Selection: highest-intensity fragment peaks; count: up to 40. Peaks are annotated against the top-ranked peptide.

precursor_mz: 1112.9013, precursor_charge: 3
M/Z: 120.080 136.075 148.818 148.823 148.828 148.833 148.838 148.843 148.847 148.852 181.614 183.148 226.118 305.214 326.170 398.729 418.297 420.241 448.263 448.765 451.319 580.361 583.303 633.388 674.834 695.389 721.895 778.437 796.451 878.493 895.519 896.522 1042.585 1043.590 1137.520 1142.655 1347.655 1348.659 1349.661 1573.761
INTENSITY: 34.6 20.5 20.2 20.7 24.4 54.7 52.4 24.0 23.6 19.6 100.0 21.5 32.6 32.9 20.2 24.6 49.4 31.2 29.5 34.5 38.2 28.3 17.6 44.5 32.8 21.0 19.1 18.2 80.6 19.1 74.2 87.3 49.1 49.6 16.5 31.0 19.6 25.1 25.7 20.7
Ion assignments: F immonium = 120.080, Y immonium = 136.075, intact tag = 305.214, int PLD = 326.170, b1 = 418.297, y1 = 451.319, y2 = 580.361, b3 = 633.388, y3 = 695.389, b4-H2O = 778.437, b4 = 796.451, b5-NH3 = 878.493, b5 = 895.519, b6 = 1042.585, b6 iso1 = 1043.590, y7-H3PO4 = 1137.520, y9-H3PO4 = 1347.655, y9-H3PO4 iso1 = 1348.659, y9-H3PO4 iso2 = 1349.661
Candidates, best first:
#1 [TMTpro]-INTYVFVGNQLIPQPLDS[Phospho]EEDEK[TMTpro] | 0.90
Modifications: a TMTpro tag on the N-terminus, phosphorylation on S18 and a TMTpro tag on K23 | Molecular formula: C134[13C]14H233N30[15N]4O50P | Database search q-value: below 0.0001 | Protein match: Protein-L-isoaspartate O-methyltransferase domain-containing protein 1 (PCMTD1, Q96MG8) | Location: 285-307 | Neutral mass: 3335.682 Da | Residues the ladder does not order: N2-T3, V7-E20

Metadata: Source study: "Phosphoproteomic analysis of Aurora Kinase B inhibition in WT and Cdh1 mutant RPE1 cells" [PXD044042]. The analysed material came from Homo sapiens. Recorded for this sample: strain: RPE1; material: cells; tmt mix: wild type and Cdh1 mutant, barasertib and untreated. The peptides result from digestion with trypsin. The instrument in this experiment was Orbitrap Eclipse; ions were fragmented by HCD.